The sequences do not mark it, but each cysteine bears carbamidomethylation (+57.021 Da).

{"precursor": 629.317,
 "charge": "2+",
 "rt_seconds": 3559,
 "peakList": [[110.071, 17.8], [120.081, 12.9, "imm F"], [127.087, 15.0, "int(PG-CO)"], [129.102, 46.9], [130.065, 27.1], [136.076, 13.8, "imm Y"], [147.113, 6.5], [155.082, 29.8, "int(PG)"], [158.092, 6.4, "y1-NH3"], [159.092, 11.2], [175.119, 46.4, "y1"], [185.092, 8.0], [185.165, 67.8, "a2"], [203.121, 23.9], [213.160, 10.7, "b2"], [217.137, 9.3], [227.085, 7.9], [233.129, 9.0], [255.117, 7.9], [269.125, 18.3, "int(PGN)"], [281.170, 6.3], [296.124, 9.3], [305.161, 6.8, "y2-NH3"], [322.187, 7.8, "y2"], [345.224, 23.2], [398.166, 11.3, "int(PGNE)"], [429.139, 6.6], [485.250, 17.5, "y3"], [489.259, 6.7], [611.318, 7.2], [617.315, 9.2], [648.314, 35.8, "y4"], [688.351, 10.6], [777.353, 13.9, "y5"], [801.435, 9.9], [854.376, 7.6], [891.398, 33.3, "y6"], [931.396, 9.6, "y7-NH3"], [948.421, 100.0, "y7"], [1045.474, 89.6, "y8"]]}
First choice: LVPGNEYYFR
Estimated probability: 0.99
Lower-ranked matches: n/a
Modifications: none; Molecular formula: C60H84N14O16; Explained intensity: 67%; Bonds covered: 8 of 9; Protein: Titin (TTN, Q8WZ42); Organism: Homo sapiens; Precursor neutral mass: 1256.619 Da

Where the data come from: The sample comes from Homo sapiens. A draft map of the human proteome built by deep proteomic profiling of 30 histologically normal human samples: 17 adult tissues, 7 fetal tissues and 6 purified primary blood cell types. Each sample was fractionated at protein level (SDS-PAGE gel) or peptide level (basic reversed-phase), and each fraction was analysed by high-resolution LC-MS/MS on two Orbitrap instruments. Conditions of this sample: clinical group: histologically normal; time: adult; material: heart; extract: basic reversed-phase peptide fractionation; method: basic reversed-phase fractionation, LTQ Orbitrap Elite; fraction: 19. Fragmented by HCD.